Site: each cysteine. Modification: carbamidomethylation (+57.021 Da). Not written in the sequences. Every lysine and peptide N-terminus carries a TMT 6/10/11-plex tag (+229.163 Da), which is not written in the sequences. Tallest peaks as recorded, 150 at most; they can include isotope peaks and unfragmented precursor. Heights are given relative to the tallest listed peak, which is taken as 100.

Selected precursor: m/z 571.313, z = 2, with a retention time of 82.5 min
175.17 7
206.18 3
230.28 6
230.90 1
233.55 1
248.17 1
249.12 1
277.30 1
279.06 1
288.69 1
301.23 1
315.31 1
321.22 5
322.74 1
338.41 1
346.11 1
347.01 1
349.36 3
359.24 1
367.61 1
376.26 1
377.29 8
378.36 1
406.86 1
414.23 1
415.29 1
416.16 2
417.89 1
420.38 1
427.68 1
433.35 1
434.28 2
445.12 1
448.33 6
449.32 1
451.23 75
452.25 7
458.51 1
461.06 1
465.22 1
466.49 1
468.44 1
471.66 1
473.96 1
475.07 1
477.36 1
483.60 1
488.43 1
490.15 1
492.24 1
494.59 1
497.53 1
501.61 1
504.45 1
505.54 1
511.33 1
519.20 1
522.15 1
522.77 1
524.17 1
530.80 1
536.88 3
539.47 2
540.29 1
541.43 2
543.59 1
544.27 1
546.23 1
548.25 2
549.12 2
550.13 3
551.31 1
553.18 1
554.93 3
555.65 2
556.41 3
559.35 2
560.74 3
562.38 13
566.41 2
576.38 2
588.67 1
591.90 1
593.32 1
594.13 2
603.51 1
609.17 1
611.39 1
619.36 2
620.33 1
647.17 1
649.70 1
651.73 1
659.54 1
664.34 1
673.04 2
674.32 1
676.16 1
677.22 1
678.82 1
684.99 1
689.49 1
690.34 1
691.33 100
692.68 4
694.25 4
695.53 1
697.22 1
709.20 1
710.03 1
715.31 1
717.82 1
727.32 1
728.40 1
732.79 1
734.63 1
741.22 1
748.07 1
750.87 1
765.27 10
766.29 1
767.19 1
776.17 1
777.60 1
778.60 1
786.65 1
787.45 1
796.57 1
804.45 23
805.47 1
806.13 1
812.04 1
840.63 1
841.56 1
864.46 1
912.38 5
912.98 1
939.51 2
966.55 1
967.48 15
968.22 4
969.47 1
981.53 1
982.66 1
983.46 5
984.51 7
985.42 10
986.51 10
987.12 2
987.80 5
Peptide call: FAQDLYR (99%)
Chemical formula: C50[13C]4H81N12[15N]O14
Calculated monoisotopic mass: 1140.6130 Da
Cleavages seen: 6 of 6
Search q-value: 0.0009
Observed mass: 1140.611 Da
Residues whose order the peaks leave open: none
Peak assignments: [(175.17, "y1"), (321.22, "y2-NH3"), (349.36, "a1"), (377.29, "b1"), (378.36, "b1 M+1"), (434.28, "y3-NH3"), (448.33, "b2"), (449.32, "b2 M+1"), (451.23, "y3"), (452.25, "y3 M+1"), (559.35, "b3-NH3"), (562.38, "prec-H2O++"), (576.38, "b3"), (691.33, "b4"), (694.25, "y5"), (765.27, "y6"), (766.29, "y6 M+1"), (804.45, "b5"), (805.47, "b5 M+1"), (967.48, "b6")]

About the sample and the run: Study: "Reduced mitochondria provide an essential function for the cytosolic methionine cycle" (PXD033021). Sample source (organism): Paratrimastix pyriformis. Conditions of this sample: material: cells; tmt channels: differential centrifugation subcellular fractions (LOPIT). The proteins were cleaved with trypsin. Instrument and fragmentation method: Orbitrap Fusion, CID. Fragment m/z values are accurate only to about 0.5.